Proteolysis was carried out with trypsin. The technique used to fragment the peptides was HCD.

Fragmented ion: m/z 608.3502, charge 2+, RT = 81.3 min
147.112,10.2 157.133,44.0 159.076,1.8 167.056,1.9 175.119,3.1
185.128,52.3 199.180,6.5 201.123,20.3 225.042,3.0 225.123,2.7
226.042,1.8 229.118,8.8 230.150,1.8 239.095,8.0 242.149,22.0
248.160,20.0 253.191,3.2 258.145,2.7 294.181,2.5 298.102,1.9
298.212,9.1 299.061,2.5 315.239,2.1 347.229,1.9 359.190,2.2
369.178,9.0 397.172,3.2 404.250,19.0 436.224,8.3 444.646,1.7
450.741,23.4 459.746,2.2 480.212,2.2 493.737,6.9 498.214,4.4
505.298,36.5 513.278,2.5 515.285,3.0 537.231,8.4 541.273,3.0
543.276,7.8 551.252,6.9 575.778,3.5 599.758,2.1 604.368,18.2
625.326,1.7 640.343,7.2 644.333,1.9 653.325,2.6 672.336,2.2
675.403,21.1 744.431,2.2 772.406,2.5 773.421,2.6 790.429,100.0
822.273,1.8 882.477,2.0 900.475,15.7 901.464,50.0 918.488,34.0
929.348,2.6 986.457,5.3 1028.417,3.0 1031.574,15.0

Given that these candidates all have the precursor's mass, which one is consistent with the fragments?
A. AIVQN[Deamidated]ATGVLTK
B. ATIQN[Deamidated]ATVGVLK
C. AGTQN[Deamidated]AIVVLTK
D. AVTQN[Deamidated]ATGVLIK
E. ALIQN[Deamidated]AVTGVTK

E, peptide ALIQN[Deamidated]AVTGVTK.

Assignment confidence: confident, 99%
Peak annotations: y1 (147.112) | y2 (248.160) | y3 (347.229) | y4 (404.250) | y5 (505.298) | y6 (604.368) | y7 (675.403) | y8 (790.429) | y9 (918.488) | y9^2+ (459.746) | y10 (1031.574) | b2 (185.128) | b3 (298.212) | y2-18 (230.150) | y9-18 (900.475) | y9-17 (901.464) | y9-18^2+ (450.741) | a2 (157.133) | internal TG (159.076) | internal VT (201.123) | internal IQ (242.149) | internal VTG (258.145) | internal TGVT (359.190)